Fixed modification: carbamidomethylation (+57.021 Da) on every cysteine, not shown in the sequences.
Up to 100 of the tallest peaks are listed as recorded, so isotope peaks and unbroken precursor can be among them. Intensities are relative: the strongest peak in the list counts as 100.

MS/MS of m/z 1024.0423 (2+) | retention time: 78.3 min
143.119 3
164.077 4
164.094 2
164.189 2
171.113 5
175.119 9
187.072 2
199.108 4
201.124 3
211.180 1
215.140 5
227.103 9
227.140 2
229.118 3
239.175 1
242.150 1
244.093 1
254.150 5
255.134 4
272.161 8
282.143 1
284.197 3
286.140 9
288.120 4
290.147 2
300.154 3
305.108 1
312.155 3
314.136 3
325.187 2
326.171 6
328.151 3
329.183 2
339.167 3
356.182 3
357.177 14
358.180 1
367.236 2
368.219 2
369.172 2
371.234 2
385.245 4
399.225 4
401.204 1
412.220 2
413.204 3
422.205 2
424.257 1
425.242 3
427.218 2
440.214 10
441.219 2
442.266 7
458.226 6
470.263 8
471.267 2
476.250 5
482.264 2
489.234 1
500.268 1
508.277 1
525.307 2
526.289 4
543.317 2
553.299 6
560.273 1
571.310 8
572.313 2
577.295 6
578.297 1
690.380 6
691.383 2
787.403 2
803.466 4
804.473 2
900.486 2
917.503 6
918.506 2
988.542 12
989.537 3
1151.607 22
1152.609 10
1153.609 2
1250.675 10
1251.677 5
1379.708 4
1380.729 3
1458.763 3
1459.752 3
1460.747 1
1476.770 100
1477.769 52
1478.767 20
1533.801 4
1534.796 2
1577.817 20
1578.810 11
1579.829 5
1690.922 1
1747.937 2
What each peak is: y13 = 1476.770 | y13 M+1 = 1477.769 | y10 = 1151.607 | y13 M+2 = 1478.767 | y14 = 1577.817 | b4 = 357.177 | y9 = 988.542 | y14 M+1 = 1578.810 | y10 M+1 = 1152.609 | y11 = 1250.675 | internal PE = 227.103 | internal DLG = 286.140 | y1 = 175.119 | a3 = 272.161 | b6 = 571.310 | b5 = 470.263 | a5 = 442.266 | y6 = 690.380 | y8 = 917.503 | internal PEV = 326.171 | y5 = 577.295 | b6-H2O = 553.299 | y4 = 476.250 | internal LG = 171.113 | internal LT = 215.140 | y11 M+1 = 1251.677 | internal TP = 199.108 | internal DLGL = 399.225 | internal LGLT = 385.245 | y12 = 1379.708 | y7 = 803.466 | b4-H2O = 339.167 | y9 M+1 = 989.537 | internal LGL = 284.197 | b3 = 300.154 | internal LG-CO = 143.119 | y13-NH3 = 1459.752 | y13-H2O = 1458.763 | internal DL = 229.118 | internal TPE = 328.151 | internal DL-CO = 201.124 | y8 M+1 = 918.506 | a6 = 543.317 | b6 M+1 = 572.313 | y2 = 290.147 | y10 M+2 = 1153.609 | y6 M+1 = 691.383 | y16 = 1747.937 | internal TPEV = 427.218 | y8-NH3 = 900.486 | b5 M+1 = 471.267 | a4 = 329.183 | b2 = 187.072 | y7 M+1 = 804.473 | internal PEVY = 489.234 | y5-NH3 = 560.273 | y5 M+1 = 578.297 | y13-NH3 M+1 = 1460.747 | b3-H2O = 282.143 | b4 M+1 = 358.180
Peptide matches: {"ADLGLTPEVYANLLTSVDR": 0.99}
Modified residues: none
Chemical formula: C90H147N23O31
Mass error: +3.3 ppm
Explained intensity: 82%
Bond coverage: 16 of 18
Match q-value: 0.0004
Protein's organism: Sordaria macrospora
Residues the ladder does not order: A1-D2, S16-V17

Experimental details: The sample under study is from Sordaria macrospora. Conditions of this sample: genotype: wild type; medium: SWG medium. Proteins were proteolysed with trypsin. The instrument was Q Exactive HF, and the fragmentation method was HCD.